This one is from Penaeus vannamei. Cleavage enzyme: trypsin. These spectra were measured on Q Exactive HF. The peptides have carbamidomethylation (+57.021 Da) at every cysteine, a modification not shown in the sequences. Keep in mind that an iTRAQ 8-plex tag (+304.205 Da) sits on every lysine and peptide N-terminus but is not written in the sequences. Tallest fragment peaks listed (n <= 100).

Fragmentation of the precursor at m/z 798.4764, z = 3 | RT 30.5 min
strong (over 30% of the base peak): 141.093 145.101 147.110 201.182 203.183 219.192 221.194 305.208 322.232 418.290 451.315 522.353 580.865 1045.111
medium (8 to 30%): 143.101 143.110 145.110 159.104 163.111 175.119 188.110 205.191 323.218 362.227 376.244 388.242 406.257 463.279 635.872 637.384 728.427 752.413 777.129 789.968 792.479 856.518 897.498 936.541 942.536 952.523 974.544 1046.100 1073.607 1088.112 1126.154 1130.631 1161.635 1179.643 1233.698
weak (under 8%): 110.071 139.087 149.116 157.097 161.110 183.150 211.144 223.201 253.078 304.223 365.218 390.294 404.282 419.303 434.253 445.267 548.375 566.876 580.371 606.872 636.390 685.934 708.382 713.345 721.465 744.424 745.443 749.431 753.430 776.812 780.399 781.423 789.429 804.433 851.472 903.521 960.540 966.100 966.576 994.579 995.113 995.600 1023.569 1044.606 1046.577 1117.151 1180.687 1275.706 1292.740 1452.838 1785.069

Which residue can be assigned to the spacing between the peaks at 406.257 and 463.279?
The gap equals 57.022 and corresponds to glycine (G), which has a residue mass of 57.021.

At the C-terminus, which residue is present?
K = lysine.

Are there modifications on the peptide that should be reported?
The answer is no.

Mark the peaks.
451.315 -> y1 +K, 522.353 -> y2 +A, 637.384 -> y3 +D, 752.413 -> y4 +D, 851.472 -> y5 +V, 952.523 -> y6 +T, 1023.569 -> y7 +A, 1233.698 -> y9 +PL, 994.579 -> y14(2+), 406.257 -> b1 +T, 463.279 -> b2 +G, 728.427 -> b5 +PPA, 580.865 -> b6(2+) +K, 685.934 -> b8(2+) +PL, 721.465 -> b9(2+) +A, 936.541 -> b13(2+), 445.267 -> b2-H2O, 792.479 -> prec-H2O(3+)

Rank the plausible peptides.
TGPPAKPLATVDDAK
ID confidence: 0.99
Other contenders: none